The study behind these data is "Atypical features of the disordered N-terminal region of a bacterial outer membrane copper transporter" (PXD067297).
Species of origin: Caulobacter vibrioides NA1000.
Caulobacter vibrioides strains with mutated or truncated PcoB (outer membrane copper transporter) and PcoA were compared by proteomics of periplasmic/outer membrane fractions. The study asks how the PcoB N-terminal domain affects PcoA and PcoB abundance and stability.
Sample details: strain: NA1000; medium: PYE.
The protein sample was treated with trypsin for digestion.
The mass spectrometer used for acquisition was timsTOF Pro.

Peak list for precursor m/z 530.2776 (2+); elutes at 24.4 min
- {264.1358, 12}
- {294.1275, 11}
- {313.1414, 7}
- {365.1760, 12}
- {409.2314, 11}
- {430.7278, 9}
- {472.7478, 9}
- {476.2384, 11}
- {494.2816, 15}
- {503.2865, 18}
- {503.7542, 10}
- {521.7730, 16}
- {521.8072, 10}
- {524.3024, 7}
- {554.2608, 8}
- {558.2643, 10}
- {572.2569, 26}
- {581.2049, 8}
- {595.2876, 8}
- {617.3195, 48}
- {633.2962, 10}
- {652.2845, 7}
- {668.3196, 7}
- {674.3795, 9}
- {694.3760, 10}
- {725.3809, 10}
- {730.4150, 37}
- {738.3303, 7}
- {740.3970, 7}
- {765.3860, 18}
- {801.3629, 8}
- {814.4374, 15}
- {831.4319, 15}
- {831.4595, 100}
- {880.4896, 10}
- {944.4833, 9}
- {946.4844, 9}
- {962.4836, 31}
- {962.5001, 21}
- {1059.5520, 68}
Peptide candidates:
  PMTINQDLK 0.99
Elemental formula: C45H78N12O15S | Theoretical neutral mass: 1058.5430 Da | Mass error: -2.2 ppm | Bonds covered: 5 of 8 | Organism: Caulobacter vibrioides | Observed mass: 1058.541 Da
Ions assigned:
472.75 → y8-H2O++
503.29 → y4
521.77 → precursor-NH3++
617.32 → y5
668.32 → b6-NH3
730.42 → y6
814.44 → y7-NH3
831.46 → y7
944.48 → y8-H2O
962.50 → y8
1059.55 → precursor